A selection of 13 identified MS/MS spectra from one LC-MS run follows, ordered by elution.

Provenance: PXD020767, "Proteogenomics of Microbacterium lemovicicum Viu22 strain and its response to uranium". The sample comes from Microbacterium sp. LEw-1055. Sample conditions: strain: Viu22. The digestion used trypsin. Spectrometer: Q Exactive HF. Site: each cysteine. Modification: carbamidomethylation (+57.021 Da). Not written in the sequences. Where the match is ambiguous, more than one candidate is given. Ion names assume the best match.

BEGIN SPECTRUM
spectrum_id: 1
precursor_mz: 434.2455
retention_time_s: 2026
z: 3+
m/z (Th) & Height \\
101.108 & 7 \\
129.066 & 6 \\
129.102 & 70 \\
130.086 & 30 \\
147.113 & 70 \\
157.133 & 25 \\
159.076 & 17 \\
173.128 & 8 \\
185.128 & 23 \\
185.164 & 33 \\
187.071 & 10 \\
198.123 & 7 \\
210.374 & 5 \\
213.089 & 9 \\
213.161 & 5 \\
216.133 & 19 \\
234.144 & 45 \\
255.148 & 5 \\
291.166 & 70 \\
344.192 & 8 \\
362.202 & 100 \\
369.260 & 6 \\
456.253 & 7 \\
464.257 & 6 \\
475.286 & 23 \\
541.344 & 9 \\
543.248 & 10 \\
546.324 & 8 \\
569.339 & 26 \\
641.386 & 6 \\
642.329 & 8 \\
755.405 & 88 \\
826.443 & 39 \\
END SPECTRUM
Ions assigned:
147.113	y1
234.144	y2
291.166	y3
362.202	y4
475.286	y5
546.324	y6
213.161	b2
369.260	b3
569.339	b5
755.405	b7
826.443	b8
129.102	y1-18
130.086	y1-17
216.133	y2-18
344.192	y4-18
185.164	a2
541.344	a5
129.066	int AG
157.133	int AL-28
159.076	int AD-28
185.128	int AL
187.071	int AD
456.253	int VRAE
101.108	imm K
Match: LVRAEADALAGSK 0.99

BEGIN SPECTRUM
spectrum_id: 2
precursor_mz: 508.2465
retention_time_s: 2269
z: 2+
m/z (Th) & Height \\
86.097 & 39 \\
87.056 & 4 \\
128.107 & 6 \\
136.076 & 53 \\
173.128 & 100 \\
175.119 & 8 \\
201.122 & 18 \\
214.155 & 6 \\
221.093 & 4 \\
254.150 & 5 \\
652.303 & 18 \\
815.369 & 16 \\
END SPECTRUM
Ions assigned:
175.119	y1
652.303	y6
815.369	y7
201.122	b2
173.128	a2
221.093	int YG
86.097	imm L/I
136.076	imm Y
Match: SIYGEGAYR 0.90

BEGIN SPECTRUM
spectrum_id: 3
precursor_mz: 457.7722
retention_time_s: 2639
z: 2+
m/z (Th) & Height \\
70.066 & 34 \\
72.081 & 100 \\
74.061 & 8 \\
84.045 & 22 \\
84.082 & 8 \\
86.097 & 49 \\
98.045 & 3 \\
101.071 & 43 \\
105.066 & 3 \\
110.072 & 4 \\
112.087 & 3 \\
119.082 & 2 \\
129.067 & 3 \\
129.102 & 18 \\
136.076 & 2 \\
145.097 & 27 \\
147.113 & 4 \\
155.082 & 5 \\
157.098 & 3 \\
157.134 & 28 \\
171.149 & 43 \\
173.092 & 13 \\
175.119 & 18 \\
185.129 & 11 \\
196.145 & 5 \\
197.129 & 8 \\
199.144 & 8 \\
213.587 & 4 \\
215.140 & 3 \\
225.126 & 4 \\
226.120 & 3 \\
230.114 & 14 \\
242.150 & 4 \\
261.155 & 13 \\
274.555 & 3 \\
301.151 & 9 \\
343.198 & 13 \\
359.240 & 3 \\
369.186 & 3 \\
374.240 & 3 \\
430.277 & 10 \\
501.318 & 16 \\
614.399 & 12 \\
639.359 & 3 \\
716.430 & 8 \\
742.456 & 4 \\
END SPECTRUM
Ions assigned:
175.119	y1
359.240	y3
430.277	y4
501.318	y5
614.399	y6
742.456	y7
173.092	b2
301.151	b3
155.082	b2-18
74.061	a1
145.097	a2
84.045	imm Q-17
86.097	imm L/I
101.071	imm Q
112.087	imm R-17
Match: TAQLAAALR 0.90

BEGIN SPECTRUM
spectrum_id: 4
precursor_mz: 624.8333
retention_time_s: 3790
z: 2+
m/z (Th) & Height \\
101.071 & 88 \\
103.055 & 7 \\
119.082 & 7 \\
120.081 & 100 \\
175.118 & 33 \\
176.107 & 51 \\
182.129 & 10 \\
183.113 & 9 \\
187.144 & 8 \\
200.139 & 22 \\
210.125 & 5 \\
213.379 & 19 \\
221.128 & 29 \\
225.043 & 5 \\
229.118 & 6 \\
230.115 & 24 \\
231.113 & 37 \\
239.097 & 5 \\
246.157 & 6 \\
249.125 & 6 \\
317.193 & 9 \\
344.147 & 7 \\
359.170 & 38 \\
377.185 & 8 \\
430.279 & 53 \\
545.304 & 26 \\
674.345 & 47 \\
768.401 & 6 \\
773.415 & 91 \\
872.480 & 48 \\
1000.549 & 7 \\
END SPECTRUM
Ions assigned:
175.118	y1
246.157	y2
317.193	y3
430.279	y4
545.304	y5
674.345	y6
773.415	y7
872.480	y8
1000.549	y9
249.125	b2
377.185	b3
231.113	b2-18
359.170	b3-18
221.128	a2
229.118	int VE
230.115	int TQ
344.147	int VED
101.071	imm Q
120.081	imm F
Match: FTQVVEDIAAR 0.99

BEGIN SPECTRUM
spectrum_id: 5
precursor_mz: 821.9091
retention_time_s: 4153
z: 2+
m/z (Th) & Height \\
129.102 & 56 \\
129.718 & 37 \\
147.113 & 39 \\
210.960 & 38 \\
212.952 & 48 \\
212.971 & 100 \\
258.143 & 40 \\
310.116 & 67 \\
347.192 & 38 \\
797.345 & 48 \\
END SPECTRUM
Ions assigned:
147.113	y1
347.192	y3
310.116	b3
797.345	b8
129.102	y1-18
258.143	y2-18
Match: HGDLTEGSPFAAIAEK 0.90

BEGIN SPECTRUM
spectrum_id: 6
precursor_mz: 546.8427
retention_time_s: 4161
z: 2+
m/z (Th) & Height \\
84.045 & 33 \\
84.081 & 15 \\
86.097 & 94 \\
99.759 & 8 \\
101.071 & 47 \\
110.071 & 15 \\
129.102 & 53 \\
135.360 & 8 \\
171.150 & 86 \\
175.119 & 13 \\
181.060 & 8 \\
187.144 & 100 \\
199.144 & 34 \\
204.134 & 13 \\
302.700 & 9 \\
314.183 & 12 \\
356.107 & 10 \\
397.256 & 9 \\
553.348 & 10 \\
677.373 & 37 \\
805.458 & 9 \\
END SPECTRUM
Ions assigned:
397.256	y3
553.348	y5
199.144	b2
129.102	y1-18
171.150	a2
84.081	imm K-17
86.097	imm L/I
110.071	imm H
Match: VVLDIGVHLK 0.90

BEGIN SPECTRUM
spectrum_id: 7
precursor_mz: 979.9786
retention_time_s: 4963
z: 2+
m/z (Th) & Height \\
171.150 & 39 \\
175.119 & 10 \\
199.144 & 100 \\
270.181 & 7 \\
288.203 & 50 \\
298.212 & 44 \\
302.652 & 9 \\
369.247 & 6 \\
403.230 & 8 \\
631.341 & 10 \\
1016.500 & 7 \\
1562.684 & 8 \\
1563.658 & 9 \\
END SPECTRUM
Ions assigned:
175.119	y1
288.203	y2
403.230	y3
631.341	y5
1016.500	y9
1562.684	y14
199.144	b2
298.212	b3
171.150	a2
270.181	int VVA
369.247	int VVVA
Match: VVVVACDEAGNVDLDDLR 0.90

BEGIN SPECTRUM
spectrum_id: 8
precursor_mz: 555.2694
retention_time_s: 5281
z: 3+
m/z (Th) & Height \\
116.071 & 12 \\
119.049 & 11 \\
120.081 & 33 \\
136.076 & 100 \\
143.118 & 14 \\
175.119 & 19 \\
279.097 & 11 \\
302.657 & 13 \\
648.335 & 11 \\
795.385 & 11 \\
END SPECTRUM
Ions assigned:
175.119	y1
648.335	y5
795.385	y6
279.097	b2
120.081	imm F
136.076	imm Y
Match: YDVGLSSFFDTKER 0.90

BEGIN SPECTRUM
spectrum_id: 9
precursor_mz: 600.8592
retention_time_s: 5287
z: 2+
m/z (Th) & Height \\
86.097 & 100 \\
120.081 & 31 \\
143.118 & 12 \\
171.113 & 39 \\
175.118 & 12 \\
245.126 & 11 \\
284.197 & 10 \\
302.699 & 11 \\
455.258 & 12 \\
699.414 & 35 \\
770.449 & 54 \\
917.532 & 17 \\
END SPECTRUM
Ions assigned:
175.118	y1
699.414	y7
770.449	y8
917.532	y9
171.113	b2
284.197	b3
245.126	y2-17
455.258	y4-17
143.118	a2
86.097	imm L/I
120.081	imm F
Match: VAIFAGGIPLSR 0.90

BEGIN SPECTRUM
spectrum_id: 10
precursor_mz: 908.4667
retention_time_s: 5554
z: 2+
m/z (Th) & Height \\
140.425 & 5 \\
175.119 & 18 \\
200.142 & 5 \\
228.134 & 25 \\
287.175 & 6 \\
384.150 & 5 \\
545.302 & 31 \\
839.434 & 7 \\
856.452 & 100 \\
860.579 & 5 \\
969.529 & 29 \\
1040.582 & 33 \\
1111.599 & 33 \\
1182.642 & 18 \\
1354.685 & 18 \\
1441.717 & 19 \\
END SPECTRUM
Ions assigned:
175.119	y1
545.302	y4
856.452	y7
969.529	y8
1040.582	y9
1111.599	y10
1182.642	y11
1354.685	y13
1441.717	y14
228.134	b3
839.434	y7-17
200.142	a3
Match: GGIFSGDAAALPVDEQLR 0.99

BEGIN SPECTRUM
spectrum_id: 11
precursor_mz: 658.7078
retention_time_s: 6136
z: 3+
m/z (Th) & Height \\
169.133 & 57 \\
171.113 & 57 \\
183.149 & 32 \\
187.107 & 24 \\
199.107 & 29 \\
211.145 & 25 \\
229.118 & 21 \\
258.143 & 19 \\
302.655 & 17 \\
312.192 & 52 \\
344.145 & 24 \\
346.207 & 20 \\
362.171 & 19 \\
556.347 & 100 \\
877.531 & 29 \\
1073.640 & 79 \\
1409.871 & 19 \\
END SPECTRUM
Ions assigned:
346.207	y3
556.347	y5
877.531	y8
1073.640	y10
199.107	b2
312.192	b3
258.143	y2-17
171.113	a2
183.149	int PL-28
211.145	int PL
229.118	int VE
344.145	int DVE
362.171	int FDV
Match: TPLFDVEVPVLAHPLAQK 0.90

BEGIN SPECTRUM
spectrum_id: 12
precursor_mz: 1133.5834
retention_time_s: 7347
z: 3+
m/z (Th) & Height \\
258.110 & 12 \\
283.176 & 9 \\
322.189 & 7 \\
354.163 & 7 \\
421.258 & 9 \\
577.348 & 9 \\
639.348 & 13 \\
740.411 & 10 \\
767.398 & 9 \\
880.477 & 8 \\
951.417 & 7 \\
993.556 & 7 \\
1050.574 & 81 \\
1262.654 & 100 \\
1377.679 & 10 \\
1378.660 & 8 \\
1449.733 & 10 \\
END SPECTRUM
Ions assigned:
322.189	y2
421.258	y3
577.348	y5
740.411	y6
993.556	y9
1050.574	y10
1262.654	y12
1377.679	y13
258.110	int QE
283.176	int PGK
Match: TQPGKGGEIQLTDALQELAADPDGPGVYGVVFR 0.90

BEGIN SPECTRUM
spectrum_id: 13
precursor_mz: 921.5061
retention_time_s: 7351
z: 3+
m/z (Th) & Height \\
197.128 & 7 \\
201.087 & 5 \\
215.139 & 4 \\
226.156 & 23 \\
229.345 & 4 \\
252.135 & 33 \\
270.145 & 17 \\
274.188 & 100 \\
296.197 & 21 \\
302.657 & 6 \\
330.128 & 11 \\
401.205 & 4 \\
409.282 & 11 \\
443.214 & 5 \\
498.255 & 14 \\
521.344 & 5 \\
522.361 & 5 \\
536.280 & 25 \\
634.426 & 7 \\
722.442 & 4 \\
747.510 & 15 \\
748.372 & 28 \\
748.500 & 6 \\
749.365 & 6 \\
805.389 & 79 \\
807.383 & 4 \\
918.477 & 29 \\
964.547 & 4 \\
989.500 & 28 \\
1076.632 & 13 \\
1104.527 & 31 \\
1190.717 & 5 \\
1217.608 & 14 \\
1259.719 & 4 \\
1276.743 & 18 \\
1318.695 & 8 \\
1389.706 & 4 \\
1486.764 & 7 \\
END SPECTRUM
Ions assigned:
274.188	y2
536.280	y4
748.372	y6
805.389	y7
918.477	y8
989.500	y9
1104.527	y10
1217.608	y11
1389.706	y13
1486.764	y14
226.156	b2
521.344	b5
634.426	b6
747.510	b7
1076.632	b10
1276.743	b12
1259.719	b12-17
197.128	int PV
201.087	int AE
215.139	int TI
252.135	int PAT-18
270.145	int PAT
296.197	int PVV
330.128	int AEE
401.205	int ATID
409.282	int PVVL
443.214	int IAEE
498.255	int PATID
522.361	int PVVLI
Match: PKPVVLIAEELSPATIDALGPDFDVR 0.99